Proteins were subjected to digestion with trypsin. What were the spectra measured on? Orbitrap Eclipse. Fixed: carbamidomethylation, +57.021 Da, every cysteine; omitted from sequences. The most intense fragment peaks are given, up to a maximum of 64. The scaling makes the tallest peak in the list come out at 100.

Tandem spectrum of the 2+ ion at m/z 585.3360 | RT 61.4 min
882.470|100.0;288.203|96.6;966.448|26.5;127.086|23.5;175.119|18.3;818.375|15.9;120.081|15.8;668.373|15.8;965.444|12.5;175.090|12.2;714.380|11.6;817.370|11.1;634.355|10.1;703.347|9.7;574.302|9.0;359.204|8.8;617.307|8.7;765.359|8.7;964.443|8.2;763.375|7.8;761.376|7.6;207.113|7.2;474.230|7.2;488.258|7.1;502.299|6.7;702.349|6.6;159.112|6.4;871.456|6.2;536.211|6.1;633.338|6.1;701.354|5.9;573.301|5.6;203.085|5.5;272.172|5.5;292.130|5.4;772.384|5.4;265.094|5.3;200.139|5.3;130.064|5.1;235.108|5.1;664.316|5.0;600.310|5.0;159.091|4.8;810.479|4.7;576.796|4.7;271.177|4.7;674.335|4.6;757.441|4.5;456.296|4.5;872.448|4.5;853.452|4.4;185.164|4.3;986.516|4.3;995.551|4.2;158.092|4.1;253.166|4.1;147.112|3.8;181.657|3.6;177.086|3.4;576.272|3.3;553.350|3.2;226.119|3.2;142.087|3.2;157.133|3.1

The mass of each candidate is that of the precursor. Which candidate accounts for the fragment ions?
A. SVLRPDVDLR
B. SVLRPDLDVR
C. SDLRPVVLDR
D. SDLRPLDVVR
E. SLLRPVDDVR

A, peptide SVLRPDVDLR.

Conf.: almost certain, 99%
Peak annotations: 158.092: y1-NH3, 159.112: a2, 175.119: y1, 271.177: y2-NH3, 288.203: y2, 456.296: b4, 502.299: y4, 553.350: b5, 668.373: b6, 714.380: y6, 853.452: y7-NH3, 882.470: b8, 995.551: b9
Probably co-isolated: AMFDEVDSPR (2+, m/z 583.76): 203.085: b2, 272.172: y2, 359.204: y3, 474.230: y4, 573.301: y5, 817.370: y7, 964.443: y8